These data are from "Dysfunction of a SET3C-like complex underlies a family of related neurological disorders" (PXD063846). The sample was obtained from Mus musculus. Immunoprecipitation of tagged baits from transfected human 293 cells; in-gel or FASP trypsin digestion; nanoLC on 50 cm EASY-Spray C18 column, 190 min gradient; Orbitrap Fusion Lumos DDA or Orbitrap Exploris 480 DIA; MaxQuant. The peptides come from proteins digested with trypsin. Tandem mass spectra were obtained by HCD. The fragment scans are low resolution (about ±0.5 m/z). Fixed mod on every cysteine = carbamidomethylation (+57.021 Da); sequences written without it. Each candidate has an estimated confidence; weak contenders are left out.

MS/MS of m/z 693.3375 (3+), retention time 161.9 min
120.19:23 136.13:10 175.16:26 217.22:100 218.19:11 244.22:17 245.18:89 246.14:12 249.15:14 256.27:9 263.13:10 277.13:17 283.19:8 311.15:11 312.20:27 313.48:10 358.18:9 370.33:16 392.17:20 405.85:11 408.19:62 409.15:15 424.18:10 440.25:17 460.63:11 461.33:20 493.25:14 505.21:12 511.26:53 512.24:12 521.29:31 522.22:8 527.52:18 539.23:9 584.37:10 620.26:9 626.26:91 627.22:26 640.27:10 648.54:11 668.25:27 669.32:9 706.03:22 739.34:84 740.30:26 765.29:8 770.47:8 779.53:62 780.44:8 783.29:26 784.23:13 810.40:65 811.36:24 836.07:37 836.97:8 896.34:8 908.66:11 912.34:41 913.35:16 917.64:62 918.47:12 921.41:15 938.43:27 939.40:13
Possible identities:
1. PFYLFDEIDQALDAQHR (0.99)
PTMs: none | Monoisotopic mass: 2076.9905 Da | Error: +0.1 ppm | Bond coverage: 15 of 16 | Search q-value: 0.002 | Neutral mass: 2076.991 Da | Peptide ends: one end was not made by the enzyme | Residues whose order the peaks leave open: P1-F2
Assigned peaks:
120.19 imm. F
136.13 imm. Y
175.16 y1
217.22 a2
245.18 b2
256.27 y4++
312.20 y2
370.33 y6++
405.85 y7++
408.19 b3
409.15 b3 isotope
440.25 y3
493.25 y4-H2O or a4
511.26 y4
512.24 y4 isotope
521.29 b4
522.22 b4 isotope
527.52 y9++
626.26 y5
627.22 y5 isotope
648.54 y11++
668.25 b5
669.32 b5 isotope
706.03 y12++
739.34 y6
740.30 y6 isotope
779.53 y13++
783.29 b6
784.23 b6 isotope
810.40 y7
811.36 y7 isotope
836.07 y14++
912.34 b7
913.35 b7 isotope
917.64 y15++
921.41 y8-NH3
938.43 y8
939.40 y8 isotope